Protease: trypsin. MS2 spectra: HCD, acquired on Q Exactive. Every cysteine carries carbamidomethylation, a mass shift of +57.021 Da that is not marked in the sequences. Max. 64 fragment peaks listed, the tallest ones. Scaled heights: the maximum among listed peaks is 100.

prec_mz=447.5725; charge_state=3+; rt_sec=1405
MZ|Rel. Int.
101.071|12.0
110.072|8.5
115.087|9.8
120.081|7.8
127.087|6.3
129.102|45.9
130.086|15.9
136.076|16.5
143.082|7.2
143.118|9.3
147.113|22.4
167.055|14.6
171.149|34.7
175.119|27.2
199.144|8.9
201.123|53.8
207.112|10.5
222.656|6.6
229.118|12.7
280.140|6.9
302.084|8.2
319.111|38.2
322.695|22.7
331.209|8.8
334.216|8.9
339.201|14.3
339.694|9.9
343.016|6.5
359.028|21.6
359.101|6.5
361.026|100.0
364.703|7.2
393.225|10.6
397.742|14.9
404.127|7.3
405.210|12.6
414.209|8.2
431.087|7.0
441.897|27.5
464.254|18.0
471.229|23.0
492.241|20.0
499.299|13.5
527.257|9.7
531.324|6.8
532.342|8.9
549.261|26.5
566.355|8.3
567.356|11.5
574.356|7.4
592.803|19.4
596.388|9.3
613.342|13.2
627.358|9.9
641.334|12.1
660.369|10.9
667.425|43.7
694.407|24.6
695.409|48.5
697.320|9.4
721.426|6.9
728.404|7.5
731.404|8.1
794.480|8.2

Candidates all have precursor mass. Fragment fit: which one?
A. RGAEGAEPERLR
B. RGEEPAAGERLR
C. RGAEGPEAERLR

C

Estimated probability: 0.99
Peak identities: 441.90 [precursor-NH3+++], 175.12 [y1+], 471.23 [b5+], 322.70 [y5++], 592.80 [y11++], 464.25 [y8++], 627.36 [y5-NH3+], 527.26 [b10++], 697.32 [b7+], 414.21 [b4+], 222.66 [y3++]